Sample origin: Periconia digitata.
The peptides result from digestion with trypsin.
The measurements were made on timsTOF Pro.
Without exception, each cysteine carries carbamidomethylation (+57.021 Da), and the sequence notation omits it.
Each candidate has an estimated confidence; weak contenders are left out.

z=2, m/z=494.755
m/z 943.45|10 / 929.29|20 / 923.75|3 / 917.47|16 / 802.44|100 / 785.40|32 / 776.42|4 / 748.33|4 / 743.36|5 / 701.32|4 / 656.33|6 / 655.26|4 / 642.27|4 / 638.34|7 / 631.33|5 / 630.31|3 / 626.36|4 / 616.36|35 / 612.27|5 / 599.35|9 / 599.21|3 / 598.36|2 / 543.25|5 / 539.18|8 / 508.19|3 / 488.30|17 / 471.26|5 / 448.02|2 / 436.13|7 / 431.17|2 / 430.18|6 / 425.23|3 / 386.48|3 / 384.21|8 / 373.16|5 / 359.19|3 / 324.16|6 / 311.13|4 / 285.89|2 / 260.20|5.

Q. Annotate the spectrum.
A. 260.20: y2, 488.30: y4, 543.25: int(WQDI), 599.21: b5-17, 616.36: y5, 802.44: y6, 917.47: y7

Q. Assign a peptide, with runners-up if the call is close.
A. ADWQDILK
Certainty: very high

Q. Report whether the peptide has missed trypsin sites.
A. Missed cleavages: none.

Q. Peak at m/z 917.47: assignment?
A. m/z 917.47: y7, the last 7 residues (DWQDILK), charge 1+.

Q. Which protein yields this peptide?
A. Uncharacterized protein (PDIGIT_LOCUS4791, A0A9W4XHE7), residues 201 to 208.